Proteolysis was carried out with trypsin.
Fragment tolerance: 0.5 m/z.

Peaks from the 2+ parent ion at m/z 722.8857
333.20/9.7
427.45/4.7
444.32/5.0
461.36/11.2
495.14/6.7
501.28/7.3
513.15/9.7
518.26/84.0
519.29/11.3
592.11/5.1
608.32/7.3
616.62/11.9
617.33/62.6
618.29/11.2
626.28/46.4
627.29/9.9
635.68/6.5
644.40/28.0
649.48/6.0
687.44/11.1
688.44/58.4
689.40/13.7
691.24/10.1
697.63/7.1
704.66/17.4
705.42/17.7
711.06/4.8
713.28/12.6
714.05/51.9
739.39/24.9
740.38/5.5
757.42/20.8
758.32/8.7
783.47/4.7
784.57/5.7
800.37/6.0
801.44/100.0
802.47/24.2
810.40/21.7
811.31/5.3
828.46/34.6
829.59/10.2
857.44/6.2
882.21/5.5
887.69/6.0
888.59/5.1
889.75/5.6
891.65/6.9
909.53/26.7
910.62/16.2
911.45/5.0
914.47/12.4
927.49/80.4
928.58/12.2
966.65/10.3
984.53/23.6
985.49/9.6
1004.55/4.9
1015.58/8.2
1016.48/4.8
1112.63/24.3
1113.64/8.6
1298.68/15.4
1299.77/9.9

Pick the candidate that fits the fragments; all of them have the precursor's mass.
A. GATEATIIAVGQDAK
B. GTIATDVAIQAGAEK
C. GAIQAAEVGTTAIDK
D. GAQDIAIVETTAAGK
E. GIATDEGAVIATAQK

GATEATIIAVGQDAK, labeled A.

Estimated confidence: confident
Interpreted peaks: 333.20: y(3), 444.32: y(4)-NH3, 461.36: y(4), 501.28: y(5)-NH3, 513.15: b(6)-H2O, 518.26: y(5), 519.29: y(5) 13C, 608.32: y(12)^2+, 617.33: y(6), 618.29: y(6) 13C, 626.28: b(7)-H2O, 627.29: b(7)-H2O 13C, 644.40: b(7), 688.44: y(7), 689.40: y(7) 13C, 714.05: parent-H2O^2+, 739.39: b(8)-H2O, 740.38: b(8)-H2O 13C, 757.42: b(8), 758.32: b(8) 13C, 783.47: y(8)-H2O, 784.57: y(8)-NH3, 800.37: a(9), 801.44: y(8), 802.47: y(8) 13C, 810.40: b(9)-H2O, 811.31: b(9)-H2O 13C, 828.46: b(9), 829.59: b(9) 13C, 909.53: b(10)-H2O, 910.62: b(10)-H2O 13C, 914.47: y(9), 927.49: b(10), 928.58: b(10) 13C, 984.53: b(11), 985.49: b(11) 13C, 1015.58: y(10), 1016.48: y(10) 13C, 1112.63: b(12), 1113.64: b(12) 13C, 1298.68: b(14), 1299.77: b(14) 13C